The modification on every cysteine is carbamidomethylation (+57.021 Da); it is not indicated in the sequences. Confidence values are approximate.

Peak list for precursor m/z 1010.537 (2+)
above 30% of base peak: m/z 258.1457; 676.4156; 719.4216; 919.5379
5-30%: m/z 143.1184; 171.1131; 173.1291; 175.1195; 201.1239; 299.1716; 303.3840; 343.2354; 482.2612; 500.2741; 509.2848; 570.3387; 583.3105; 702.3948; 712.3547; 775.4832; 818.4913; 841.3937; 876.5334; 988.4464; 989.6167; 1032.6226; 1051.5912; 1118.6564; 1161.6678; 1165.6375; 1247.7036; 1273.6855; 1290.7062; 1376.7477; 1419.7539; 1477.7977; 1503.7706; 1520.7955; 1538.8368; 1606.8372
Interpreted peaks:
y1: 175.1195
y3: 509.2848
y5: 719.4216
y6: 818.4913
y7: 919.5379
y8: 1032.6226
y9: 1161.6678
y10: 1290.7062
y11: 1419.7539
y12: 1520.7955
b2: 201.1239
b3: 258.1457
b5: 500.2741
b9: 988.4464
y5-NH3: 702.3948
y10-NH3: 1273.6855
y12-NH3: 1503.7706
b5-H2O: 482.2612
b6-H2O: 583.3105
b7-H2O: 712.3547
b8-H2O: 841.3937
a2: 173.1291
internal-LG-CO: 143.1184
internal-LG: 171.1131
Proposed peptide: SLGLETEEEITVPIYK[+43.0058]R
Certainty: probable
Modified residues: carbamylation on K16
Theoretical neutral mass: 2019.0524 Da
Share of listed intensity explained: 68%
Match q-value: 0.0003
Observed mass: 2019.059 Da
Residues whose order the peaks leave open: S1-L2, L4-E5, P13-I14, Y15-K16

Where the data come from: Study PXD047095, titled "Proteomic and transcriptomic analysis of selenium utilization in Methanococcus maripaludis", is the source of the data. The biological material was derived from Methanococcus maripaludis. Experimental condition: strain: JJ (DSM 2067); genome: CP026606; material: cells; medium: McSe medium. The digestion used trypsin. Instrument: Q Exactive, HCD.